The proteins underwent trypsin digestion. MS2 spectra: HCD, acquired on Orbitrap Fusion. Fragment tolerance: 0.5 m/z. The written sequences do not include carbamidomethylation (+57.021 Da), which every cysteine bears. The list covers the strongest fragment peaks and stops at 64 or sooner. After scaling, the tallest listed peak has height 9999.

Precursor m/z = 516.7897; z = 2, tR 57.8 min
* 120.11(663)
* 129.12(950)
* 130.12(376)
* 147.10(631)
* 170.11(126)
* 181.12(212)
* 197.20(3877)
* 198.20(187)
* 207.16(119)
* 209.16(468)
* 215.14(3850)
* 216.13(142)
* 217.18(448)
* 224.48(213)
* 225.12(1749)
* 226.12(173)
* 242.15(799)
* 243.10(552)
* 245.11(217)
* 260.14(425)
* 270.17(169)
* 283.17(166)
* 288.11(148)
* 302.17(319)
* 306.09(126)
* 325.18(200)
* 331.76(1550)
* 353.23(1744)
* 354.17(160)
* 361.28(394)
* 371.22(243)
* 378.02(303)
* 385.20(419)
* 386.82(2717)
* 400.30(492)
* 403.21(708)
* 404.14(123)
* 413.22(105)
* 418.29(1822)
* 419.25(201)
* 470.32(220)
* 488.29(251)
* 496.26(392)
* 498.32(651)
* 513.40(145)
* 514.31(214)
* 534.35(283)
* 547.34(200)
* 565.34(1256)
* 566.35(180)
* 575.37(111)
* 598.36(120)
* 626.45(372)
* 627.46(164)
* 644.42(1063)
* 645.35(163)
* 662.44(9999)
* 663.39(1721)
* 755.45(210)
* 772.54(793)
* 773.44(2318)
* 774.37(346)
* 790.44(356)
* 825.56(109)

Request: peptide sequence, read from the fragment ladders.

Since the precursor at m/z 516.7897 has charge 2+, its neutral mass is 1031.565 Da.

y series (read from the C-terminus; start 19.018, water plus a proton):
y1 147.10: +128.08 = K/Q
y2 260.14: +113.04 = L/I
y3 361.28: +101.14 = T
y4 418.29: +57.01 = G
y5 565.34: +147.05 = F
y6 662.44: +97.10 = P
y7 790.44: +128.00 = K/Q
From the last y ion to the intact peptide (MH+): 242.13 = a gap that could be E + L/I, or K/Q + N

Partial sequence: <242.13>(K/Q)PFGTL(K/Q). L stands for leucine or isoleucine, which have the same mass.

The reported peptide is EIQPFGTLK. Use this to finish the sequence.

242.13 = EI (calculated 242.127)
Its calculated mass is 1031.565 Da, and the precursor gives 1031.565.

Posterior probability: 0.99
Ions assigned:
- 120.11: imm(F)
- 129.12: y1-H2O
- 147.10: y1
- 215.14: a2
- 225.12: b2-H2O
- 242.15: y2-H2O
- 260.14: y2
- 331.76: y6 2+
- 353.23: b3-H2O
- 361.28: y3
- 371.22: b3
- 386.82: y7-H2O 2+
- 400.30: y4-H2O
- 418.29: y4
- 419.25: y4 isotope
- 547.34: y5-H2O
- 565.34: y5
- 566.35: y5 isotope
- 644.42: y6-H2O
- 662.44: y6
- 663.39: y6 isotope
- 755.45: b7-H2O
- 772.54: y7-H2O
- 773.44: b7 or y7-NH3
- 790.44: y7